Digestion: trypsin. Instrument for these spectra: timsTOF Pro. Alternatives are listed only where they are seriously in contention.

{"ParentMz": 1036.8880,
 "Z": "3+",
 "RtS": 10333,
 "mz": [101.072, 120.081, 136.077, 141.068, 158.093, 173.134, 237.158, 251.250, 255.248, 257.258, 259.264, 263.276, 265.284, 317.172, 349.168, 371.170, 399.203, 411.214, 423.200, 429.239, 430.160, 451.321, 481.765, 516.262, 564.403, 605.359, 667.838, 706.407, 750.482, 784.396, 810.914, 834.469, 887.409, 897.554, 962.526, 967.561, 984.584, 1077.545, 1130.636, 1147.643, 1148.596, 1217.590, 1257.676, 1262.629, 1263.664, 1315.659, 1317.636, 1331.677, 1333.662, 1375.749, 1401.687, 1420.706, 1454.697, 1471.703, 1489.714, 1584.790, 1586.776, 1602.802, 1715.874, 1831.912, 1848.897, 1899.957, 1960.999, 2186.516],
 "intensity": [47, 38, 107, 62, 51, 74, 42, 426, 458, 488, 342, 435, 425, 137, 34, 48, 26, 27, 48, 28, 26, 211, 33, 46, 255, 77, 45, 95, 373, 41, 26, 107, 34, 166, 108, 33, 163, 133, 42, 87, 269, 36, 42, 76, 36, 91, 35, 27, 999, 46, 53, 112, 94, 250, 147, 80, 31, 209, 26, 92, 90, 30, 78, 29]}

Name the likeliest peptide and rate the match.
[TMTpro]-ATGATQQDANASSLLDIYSFWLK[TMTpro] [99%]

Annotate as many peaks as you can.
1333.66 b11; 750.48 y3; 1148.60 b9; 564.40 y2; 451.32 y1; 1602.80 b14-18; 897.55 y4; 984.58 y5; 1489.71 b13-18; 1077.55 b8; 1420.71 b12; 962.53 b7; 834.47 b6; 136.08 imm Y; 706.41 b5; 1831.91 b16-17; 1315.66 b11-18; 1848.90 b16; 1147.64 y6; 605.36 b4; 1262.63 b10; 101.07 imm Q; 1375.75 y8; 1130.64 y6-17; 120.08 imm F; 967.56 y5-17; 1715.87 b15-18

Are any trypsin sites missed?
Count: 0.

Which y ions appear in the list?
y1, y2, y3, y4, y5, y6 and y8.

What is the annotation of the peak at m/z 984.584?
Peak m/z 984.584 -> y5: the last 5 residues (SFWLK), charge 1+.